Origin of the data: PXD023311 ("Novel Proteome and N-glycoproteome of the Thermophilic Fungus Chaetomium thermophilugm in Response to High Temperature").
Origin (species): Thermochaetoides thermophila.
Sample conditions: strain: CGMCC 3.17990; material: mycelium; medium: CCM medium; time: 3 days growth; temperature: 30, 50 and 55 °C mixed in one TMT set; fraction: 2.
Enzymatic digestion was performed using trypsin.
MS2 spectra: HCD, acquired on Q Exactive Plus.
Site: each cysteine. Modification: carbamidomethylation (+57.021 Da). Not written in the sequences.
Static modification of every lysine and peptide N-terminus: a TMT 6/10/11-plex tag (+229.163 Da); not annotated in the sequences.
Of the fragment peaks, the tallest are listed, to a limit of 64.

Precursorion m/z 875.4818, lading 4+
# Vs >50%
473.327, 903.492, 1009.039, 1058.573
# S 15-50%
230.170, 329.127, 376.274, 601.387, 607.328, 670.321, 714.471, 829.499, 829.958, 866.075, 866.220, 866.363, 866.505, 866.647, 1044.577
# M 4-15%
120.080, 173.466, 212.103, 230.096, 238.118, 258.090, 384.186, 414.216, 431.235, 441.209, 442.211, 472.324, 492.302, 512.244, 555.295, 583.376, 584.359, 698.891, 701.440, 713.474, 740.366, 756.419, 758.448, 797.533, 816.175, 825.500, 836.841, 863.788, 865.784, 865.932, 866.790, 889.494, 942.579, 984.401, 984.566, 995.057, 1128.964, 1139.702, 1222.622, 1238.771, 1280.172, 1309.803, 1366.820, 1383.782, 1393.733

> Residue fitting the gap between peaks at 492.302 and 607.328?
The gap equals 115.026 and corresponds to aspartate (D), which has a residue mass of 115.027.

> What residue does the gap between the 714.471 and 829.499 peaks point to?
The gap is 115.028, which matches aspartate (D), residue mass 115.027.

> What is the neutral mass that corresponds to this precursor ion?
The neutral mass is 3497.898 Da, from (m/z − 1.00728) × 4.

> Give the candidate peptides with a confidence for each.
YVDPLVVRPNEFFPNVPCALLDIQPK, very high

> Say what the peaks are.
376.274	y1
473.327	y2
601.387	y3
714.471	y4
829.499	y5
942.579	y6
1383.782	y10
492.302	b2
607.328	b3
756.419	b11++
829.958	b12++
903.492	b13++
1009.039	b15++
1058.573	b16++
1222.622	b19++
583.376	y3-H2O
584.359	y3-NH3
212.103	PN internal
230.096	PC-CO internal
258.090	PC internal
329.127	PCA internal
442.211	PCAL internal
555.295	PCALL internal
670.321	PCALLD internal
120.080	Imm-F
230.170	tag ion